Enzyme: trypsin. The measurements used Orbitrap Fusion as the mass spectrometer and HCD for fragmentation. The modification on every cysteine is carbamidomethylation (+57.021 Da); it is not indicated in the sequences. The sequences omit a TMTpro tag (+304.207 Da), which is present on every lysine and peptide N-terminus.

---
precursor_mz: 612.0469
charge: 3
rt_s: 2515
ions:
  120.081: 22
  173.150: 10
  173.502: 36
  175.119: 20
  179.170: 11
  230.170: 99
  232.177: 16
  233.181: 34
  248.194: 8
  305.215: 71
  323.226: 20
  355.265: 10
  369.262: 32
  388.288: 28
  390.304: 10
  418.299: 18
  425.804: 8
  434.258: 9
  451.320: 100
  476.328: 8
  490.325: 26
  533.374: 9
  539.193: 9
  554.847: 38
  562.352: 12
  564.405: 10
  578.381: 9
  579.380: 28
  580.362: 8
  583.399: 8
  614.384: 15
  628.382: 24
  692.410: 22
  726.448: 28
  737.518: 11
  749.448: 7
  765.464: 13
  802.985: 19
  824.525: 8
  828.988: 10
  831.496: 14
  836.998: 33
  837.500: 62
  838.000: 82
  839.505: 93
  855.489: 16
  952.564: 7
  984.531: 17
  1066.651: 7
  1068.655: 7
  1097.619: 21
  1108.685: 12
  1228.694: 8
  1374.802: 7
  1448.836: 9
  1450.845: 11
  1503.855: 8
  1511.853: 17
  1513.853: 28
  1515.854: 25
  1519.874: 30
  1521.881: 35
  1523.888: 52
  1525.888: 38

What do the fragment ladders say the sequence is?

Precursor at m/z 612.0469 and 3+, hence neutral mass 1833.119 Da.

Take water plus a proton (19.018) as the start and read the y series from the C-terminus:
y1 451.320: +432.302 = K(+304.21)
y2 579.380: +128.060 = Q
y3 726.448: +147.068 = F
y4 855.489: +129.041 = E
y5 984.531: +129.042 = E
y6 1097.619: +113.088 = L/I
Final y -> MH+: 736.51 = K(+304.21) with the terminal +304.21

b-ion series, N-terminus onward, starting at 1.007 (a proton):
b1 737.518: +736.511 = K(+304.21) with the terminal +304.21
b? 1108.685: +371.167 = a gap that this step does not resolve
The last b ion falls 707.43 short of MH+ minus water, which corresponds to a gap that this step does not resolve

The peptide KLEEFQK is the match, with a theoretical mass of 1833.118 Da. Telling L from I takes more than these masses.

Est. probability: 99%
Marked peaks:
  451.320 y1
  305.215 cleaved tag
  554.847 b4 2+
  369.262 b1 2+
  579.380 y2
  726.448 y3
  490.325 b3 2+
  628.382 b5 2+
  120.081 immonium F
  692.410 b6 2+
  1097.619 y6
  984.531 y5
  855.489 y4
  562.352 y2-NH3
  1108.685 b4
  737.518 b1
  425.804 b2 2+